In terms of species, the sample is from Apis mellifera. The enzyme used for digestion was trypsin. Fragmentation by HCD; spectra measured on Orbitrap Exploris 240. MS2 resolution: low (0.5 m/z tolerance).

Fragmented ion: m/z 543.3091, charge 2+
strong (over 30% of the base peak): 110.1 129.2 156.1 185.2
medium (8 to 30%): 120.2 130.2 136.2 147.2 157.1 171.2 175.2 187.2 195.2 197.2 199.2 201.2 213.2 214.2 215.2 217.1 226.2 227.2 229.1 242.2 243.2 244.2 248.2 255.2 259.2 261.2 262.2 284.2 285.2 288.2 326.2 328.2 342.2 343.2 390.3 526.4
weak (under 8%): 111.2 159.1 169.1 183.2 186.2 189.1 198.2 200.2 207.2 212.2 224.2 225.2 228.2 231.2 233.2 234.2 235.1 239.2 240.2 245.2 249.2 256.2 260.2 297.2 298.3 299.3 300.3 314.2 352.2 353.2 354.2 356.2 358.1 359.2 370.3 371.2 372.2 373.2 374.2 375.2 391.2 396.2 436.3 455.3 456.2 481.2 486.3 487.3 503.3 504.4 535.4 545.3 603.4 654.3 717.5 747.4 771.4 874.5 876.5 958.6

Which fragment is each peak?
156.1 (y1); 255.2 (y2); 455.3 (y4); 242.2 (b2); 370.3 (b3); 224.2 (b2-H2O); 225.2 (b2-NH3); 352.2 (b3-H2O); 342.2 (y3 or a3); 110.1 (H immonium); 120.2 (F immonium)

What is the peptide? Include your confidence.
KLQNFISVH, probability 99%

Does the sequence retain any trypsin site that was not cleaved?
The number of missed sites is 1: after K1.

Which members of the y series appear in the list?
y1, y2 and y4.

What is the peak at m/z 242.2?
m/z 242.2 is identified as b2, representing the first 2 residues (KL), charge 1+.

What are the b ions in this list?
b2 and b3.